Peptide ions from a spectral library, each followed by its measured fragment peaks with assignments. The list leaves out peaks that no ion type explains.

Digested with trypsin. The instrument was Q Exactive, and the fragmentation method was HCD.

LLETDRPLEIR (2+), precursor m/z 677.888
175.119 3103 (y(1)+)
199.180 2715 (a(2)+)
227.176 1282 (b(2)+)
288.203 10000 (y(2)+)
356.220 558 (b(3)+)
392.246 4921 (y(6)++)
500.286 1605 (y(8)++)
627.381 2247 (y(5)+)
728.390 775 (b(6)+)
881.481 903 (y(7)-NH3+)
982.534 1714 (y(8)-NH3+)
1067.571 7318 (b(9)+)
1111.576 1820 (y(9)-NH3+)
1180.660 1312 (b(10)+)
Probability: 0.99

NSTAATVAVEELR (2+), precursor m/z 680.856
173.092 1185 (internal TA)
174.087 1617 (a(2)+)
175.119 900 (y(1)+)
184.073 568 (b(2)-H2O+)
202.083 3535 (b(2)+)
285.119 4385 (b(3)-H2O+)
288.202 2196 (y(2)+)
300.154 532 (internal AVE)
303.128 969 (b(3)+)
356.155 1973 (b(4)-H2O+)
417.245 1302 (y(3)+)
445.207 1337 (b(5)+)
528.240 830 (b(6)-H2O+)
546.284 890 (y(4)+)
645.356 2612 (y(5)+)
716.394 8726 (y(6)+)
815.462 5176 (y(7)+)
916.512 10000 (y(8)+)
969.541 968 (y(9)-H2O+)
987.549 8677 (y(9)+)
1040.561 877 (y(10)-H2O+)
1058.587 7529 (y(10)+)
1159.633 3108 (y(11)+)
Probability: 0.99